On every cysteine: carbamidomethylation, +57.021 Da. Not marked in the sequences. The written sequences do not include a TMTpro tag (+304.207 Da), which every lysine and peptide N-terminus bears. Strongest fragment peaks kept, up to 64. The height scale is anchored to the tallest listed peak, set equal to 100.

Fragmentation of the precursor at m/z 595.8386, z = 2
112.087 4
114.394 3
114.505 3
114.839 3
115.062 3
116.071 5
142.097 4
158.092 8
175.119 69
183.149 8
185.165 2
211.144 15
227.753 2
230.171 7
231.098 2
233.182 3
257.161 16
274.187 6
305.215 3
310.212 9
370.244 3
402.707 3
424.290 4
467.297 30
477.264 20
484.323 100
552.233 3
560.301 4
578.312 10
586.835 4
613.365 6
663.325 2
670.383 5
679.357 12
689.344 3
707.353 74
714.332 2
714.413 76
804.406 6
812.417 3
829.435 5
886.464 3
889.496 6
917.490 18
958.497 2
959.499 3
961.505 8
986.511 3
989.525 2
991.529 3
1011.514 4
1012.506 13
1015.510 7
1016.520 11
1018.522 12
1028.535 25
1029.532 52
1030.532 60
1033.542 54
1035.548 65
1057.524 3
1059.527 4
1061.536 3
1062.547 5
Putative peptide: GDTEPLVR
Match probability: 0.99
Other possibilities: none close
Chemical formula: C45[13C]7H88N12[15N]2O17 | Theoretical neutral mass: 1189.6627 Da | Precursor mass error: -0.1 ppm | Share of listed intensity explained: 57% | Bond coverage: 7 of 7
Peaks accounted for: 112.087 is imm. R-NH3; 158.092 is y1-NH3; 175.119 is y1; 183.149 is internal PL-CO; 211.144 is internal PL; 231.098 is internal TE; 257.161 is y2-NH3; 274.187 is y2; 305.215 is whole tag; 310.212 is internal PLV; 370.244 is y3-NH3; 467.297 is y4-NH3; 477.264 is b2; 484.323 is y4; 560.301 is b3-H2O; 578.312 is b3; 586.835 is p-H2O²⁺; 613.365 is y5; 679.357 is a4; 689.344 is b4-H2O; 707.353 is b4; 714.413 is y6; 804.406 is b5; 812.417 is y7-NH3; 829.435 is y7; 889.496 is a6; 917.490 is b6

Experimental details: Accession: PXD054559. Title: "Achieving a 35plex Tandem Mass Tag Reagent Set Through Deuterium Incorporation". The analysed material came from Homo sapiens. The protease here was trypsin. The technique used to fragment the peptides was HCD.